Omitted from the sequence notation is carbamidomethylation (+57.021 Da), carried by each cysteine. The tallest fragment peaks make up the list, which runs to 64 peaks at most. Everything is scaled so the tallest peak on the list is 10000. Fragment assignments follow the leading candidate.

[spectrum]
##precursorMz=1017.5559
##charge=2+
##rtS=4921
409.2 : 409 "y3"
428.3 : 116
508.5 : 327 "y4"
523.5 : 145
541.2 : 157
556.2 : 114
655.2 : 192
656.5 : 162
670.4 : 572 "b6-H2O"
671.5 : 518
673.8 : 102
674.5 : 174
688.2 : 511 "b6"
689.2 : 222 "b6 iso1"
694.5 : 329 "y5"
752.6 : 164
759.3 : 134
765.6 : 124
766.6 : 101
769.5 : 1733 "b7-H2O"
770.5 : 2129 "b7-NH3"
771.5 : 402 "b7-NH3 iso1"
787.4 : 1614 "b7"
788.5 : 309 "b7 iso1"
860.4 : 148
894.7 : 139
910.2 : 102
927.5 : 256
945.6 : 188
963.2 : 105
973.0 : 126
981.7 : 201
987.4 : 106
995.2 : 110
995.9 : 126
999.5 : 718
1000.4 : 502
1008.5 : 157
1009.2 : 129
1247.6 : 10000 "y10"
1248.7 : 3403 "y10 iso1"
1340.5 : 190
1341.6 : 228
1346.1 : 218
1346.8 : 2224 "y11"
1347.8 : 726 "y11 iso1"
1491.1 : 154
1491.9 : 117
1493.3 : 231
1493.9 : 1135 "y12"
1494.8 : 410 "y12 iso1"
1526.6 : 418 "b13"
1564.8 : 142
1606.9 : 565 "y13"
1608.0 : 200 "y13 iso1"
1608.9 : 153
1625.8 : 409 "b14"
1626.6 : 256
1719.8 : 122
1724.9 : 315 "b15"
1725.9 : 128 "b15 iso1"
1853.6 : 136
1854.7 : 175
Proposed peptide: NTVILFVPQQEAWVVER(+6.02)
Conf.: 0.99
Modified residues: a heavy SILAC label on R17
Chemical formula: C88[13C]6H146N24O26
Calculated monoisotopic mass: 2033.1041 Da
Precursor error: -3.4 ppm
Share of listed intensity explained: 79%
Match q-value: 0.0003
Protein's organism: Mus musculus
Order taken from the database: N1-I4, P8-A12, E16-R17

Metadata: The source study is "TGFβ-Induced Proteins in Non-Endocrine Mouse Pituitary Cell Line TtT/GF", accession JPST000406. Organism(s): Mus musculus. Recorded for this sample: strain: TtT/GF; material: cultured cells; silac mix: vehicle (light) and SB431542 TGFβ receptor I inhibitor (heavy); fraction: fraction 4. The protease used was trypsin. The data come from LTQ Orbitrap. The fragment scans are low resolution (about ±0.5 m/z).